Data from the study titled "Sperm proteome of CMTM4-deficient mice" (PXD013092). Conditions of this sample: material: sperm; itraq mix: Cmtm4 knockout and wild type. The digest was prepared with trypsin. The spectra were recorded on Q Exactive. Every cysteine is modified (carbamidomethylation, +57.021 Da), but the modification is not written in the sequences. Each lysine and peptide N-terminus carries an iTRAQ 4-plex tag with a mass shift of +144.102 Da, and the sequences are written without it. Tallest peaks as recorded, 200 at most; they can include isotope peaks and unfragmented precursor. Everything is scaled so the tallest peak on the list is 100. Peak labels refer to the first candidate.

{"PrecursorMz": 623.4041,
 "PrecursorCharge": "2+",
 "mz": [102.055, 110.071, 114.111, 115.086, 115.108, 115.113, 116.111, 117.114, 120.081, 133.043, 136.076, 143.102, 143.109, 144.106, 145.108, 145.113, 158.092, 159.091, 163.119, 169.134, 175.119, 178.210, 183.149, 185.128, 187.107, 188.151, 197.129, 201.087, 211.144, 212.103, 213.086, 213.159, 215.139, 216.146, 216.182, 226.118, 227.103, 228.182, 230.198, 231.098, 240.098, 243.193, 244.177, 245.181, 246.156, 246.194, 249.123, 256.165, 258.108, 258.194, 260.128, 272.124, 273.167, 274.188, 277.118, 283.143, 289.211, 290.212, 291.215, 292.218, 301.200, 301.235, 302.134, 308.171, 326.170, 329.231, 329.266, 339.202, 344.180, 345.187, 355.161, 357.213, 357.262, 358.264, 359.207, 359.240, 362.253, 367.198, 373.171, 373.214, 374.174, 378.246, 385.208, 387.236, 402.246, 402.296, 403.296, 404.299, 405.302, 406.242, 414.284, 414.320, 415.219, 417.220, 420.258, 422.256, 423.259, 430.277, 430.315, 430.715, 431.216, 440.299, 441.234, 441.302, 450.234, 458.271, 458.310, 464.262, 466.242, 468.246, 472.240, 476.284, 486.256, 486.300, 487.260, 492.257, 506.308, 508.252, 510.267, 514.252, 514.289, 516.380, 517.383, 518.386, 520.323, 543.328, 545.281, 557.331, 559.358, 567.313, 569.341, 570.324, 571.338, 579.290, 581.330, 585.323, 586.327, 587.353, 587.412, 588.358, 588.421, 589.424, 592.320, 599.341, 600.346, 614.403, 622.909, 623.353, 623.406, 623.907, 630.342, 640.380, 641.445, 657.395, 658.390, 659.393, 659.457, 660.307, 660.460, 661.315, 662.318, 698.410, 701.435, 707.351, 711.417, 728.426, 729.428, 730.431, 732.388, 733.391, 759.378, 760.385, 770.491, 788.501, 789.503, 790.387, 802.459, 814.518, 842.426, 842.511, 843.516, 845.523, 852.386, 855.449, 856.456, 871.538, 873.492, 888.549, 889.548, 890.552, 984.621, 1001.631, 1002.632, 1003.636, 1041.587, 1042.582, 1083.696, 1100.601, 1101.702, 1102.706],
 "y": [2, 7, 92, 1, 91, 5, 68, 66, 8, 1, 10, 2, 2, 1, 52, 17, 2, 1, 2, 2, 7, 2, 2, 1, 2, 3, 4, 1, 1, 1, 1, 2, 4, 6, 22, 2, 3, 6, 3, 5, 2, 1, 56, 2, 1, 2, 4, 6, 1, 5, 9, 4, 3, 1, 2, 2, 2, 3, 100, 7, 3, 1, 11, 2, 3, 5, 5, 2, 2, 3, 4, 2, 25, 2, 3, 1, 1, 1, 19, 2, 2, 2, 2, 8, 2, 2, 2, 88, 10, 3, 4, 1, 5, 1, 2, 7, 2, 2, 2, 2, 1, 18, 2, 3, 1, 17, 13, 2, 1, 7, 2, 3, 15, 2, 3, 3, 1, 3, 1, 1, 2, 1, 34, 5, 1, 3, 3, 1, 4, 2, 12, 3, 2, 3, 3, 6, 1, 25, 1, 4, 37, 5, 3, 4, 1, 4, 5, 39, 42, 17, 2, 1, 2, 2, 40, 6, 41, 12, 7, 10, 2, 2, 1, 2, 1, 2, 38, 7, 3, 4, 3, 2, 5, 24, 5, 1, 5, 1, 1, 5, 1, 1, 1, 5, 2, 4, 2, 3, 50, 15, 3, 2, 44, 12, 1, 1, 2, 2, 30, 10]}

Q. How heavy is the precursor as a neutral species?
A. Evaluating 2 × (m/z − 1.00728) gives 1244.794 Da.

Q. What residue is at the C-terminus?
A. Lysine, K.

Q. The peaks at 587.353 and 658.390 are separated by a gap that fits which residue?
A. The residue matching the gap of 71.037 is alanine (A), residue mass 71.037.

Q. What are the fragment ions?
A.
102.055  Imm-E
114.111  tag reporter
115.108  tag reporter
115.113  tag reporter
116.111  tag reporter
117.114  tag reporter
145.108  intact tag
185.128  internal-AI
197.129  internal-IT-H2O
201.087  internal-EA
213.086  internal-TE-H2O
215.139  internal-IT
216.182  a1
231.098  internal-TE
244.177  b1
245.181  b1 iso1
256.165  internal-AAI
272.124  internal-EAA
274.188  y1-NH3
291.215  y1
292.218  y1 iso1
302.134  internal-TEA
326.170  internal-ITE-H2O
329.266  a2
344.180  internal-ITE
357.262  b2
358.264  b2 iso1
373.171  internal-TEAA
374.174  internal-TEAA iso1
385.208  internal-EAAI
404.299  y2
405.302  y2 iso1
415.219  internal-ITEA
430.315  a3
440.299  b3-H2O
441.302  b3-H2O iso1
458.310  b3
517.383  y3
518.386  y3 iso1
559.358  a4
569.341  b4-H2O
587.353  b4
588.358  b4 iso1
588.421  y4
589.424  y4 iso1
614.403  prec-H2O++
623.406  prec++
623.907  prec++ iso1
640.380  b5-H2O
658.390  b5
659.393  b5 iso1
659.457  y5
660.460  y5 iso1
701.435  a6
711.417  b6-H2O
729.428  b6
730.431  b6 iso1
770.491  y6-H2O
788.501  y6
789.503  y6 iso1
814.518  a7
842.511  b7
843.516  b7 iso1
871.538  y7-H2O
889.548  y7
890.552  y7 iso1
984.621  y8-H2O
1002.632  y8
1003.636  y8 iso1

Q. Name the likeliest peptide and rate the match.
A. VITEAAILK (99%)